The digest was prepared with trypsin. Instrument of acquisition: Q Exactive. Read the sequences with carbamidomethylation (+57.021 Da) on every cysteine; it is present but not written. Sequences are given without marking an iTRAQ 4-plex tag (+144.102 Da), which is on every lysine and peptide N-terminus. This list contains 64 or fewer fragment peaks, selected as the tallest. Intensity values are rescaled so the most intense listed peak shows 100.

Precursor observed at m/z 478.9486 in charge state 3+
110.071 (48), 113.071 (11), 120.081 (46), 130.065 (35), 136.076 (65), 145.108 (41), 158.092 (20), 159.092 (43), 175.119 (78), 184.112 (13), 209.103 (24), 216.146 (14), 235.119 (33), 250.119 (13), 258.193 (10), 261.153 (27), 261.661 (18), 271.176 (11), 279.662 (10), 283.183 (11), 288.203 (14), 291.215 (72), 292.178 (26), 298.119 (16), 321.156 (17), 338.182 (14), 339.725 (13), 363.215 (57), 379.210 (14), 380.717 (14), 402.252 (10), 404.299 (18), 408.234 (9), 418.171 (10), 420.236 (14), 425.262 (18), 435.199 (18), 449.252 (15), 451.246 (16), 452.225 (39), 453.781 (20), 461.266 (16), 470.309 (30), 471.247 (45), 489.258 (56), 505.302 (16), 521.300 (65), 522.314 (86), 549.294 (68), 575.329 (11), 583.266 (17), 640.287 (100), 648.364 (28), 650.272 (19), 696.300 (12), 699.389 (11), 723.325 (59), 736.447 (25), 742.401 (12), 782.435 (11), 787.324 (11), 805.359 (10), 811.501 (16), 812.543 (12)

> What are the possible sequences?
{"AWSPLTLPHIR": "99%"}

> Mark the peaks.
110.071 immonium H; 145.108 intact tag; 158.092 y1-NH3; 159.092 immonium W; 175.119 y1; 216.146 b1; 261.661 y4²⁺; 271.176 y2-NH3; 288.203 y2; 408.234 y3-NH3; 425.262 y3; 449.252 TLPH internal; 461.266 a3; 471.247 b3-H2O; 489.258 b3; 522.314 y4; 699.389 b5; 736.447 y6; 782.435 b6-H2O

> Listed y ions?
y1, y2, y3, y4 and y6.

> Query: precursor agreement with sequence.
Compared with the calculated m/z (478.9494), the error amounts to -1.8 ppm.

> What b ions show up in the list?
b1, b3 and b5.